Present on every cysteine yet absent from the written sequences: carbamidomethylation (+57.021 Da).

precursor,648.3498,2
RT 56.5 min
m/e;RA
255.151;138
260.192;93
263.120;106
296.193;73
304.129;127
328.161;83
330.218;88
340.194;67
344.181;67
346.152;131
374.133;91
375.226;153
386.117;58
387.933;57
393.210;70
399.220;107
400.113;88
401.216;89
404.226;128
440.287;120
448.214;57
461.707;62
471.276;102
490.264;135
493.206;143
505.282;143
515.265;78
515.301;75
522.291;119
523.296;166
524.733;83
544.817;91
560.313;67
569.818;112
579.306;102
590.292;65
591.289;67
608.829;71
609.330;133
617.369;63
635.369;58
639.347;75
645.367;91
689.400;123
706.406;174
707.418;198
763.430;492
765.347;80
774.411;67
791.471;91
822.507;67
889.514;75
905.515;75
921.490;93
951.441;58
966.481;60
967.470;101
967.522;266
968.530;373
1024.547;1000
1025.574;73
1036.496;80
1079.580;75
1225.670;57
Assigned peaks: y_2 +LK at 260.192 | y_3 +D at 375.226 | y_4 +F at 522.291 | y_5 +L at 635.369 | y_6 +A at 706.406 | y_7 +G at 763.430 | y_9 +GF at 967.522 | y_10 +G at 1024.547 | b_7 at 590.292 | b_9 +AL at 774.411 | b_10 +F at 921.490 | b_11 +D at 1036.496 | y_5-H2O at 617.369 | y_6-NH3 at 689.400 | y_11-H2O 2+ at 560.313 | b_6-H2O at 515.265 | prec-H2O 2+ at 639.347
Sequences that fit:
1. ASLGGFGALFDLK | 99%
Modified residues: none
Elemental formula: C61H94N14O17
Mass error: -5.5 ppm
Protein match: Phosphoribosylformylglycinamidine cyclo-ligase (purM, A0A0H3C924)
Neutral mass: 1294.685 Da
Peptide ends: one end was not made by the enzyme
Residues whose order the peaks leave open: A1-L3, G5-F6, L12-K13

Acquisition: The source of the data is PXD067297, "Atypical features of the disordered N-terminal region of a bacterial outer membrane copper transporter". In terms of species, the sample is from Caulobacter vibrioides NA1000. Experimental condition: strain: NA1000; medium: PYE. The protease here was trypsin. What were the spectra measured on? timsTOF Pro.